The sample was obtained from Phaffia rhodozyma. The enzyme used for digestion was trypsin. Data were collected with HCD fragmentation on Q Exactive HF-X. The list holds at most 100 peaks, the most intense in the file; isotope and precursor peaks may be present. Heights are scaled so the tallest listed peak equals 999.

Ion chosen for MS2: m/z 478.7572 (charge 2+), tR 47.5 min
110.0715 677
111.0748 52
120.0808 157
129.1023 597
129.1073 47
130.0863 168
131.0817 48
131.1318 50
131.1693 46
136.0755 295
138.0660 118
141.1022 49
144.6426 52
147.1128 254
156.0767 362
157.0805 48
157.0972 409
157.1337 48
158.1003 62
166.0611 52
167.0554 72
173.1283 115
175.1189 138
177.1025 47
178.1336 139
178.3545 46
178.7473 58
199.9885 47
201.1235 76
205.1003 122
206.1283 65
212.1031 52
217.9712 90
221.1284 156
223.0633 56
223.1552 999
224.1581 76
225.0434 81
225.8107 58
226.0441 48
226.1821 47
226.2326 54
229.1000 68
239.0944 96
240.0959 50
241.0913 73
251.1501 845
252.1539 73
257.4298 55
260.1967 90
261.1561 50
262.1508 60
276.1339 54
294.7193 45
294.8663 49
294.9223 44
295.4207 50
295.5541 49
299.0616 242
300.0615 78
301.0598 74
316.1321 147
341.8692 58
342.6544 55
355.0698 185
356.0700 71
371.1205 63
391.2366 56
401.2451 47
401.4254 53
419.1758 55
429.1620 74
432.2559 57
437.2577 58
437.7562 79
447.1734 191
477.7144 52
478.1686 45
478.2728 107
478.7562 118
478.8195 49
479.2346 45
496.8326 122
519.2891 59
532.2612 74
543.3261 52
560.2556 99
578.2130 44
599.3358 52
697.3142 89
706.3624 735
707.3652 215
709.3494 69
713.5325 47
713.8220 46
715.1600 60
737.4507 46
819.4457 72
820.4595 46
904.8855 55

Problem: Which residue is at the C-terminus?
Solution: That is lysine (K).

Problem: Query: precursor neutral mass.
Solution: 955.500 Da, found by subtracting 1.00728 from the m/z and multiplying the difference by 2.

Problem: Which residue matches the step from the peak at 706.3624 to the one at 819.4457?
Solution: The interval measures 113.0833 and matches leucine or isoleucine (L/I), residue mass 113.0841.

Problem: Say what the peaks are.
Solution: 147.1128: y1, 260.1967: y2, 391.2366: y3, 706.3624: y6, 819.4457: y7, 251.1501: b2, 697.3142: b6, 129.1023: y1-H2O, 130.0863: y1-NH3, 223.1552: a2, 478.7562: precursor++, 316.1321: PMS internal, 447.1734: PMSM internal, 560.2556: PMSML internal, 110.0715: imm H, 111.0748: imm H 13C, 224.1581: a2 13C, 252.1539: b2 13C, 707.3652: y6 13C

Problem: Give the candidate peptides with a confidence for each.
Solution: HLPMSMLK (0.99)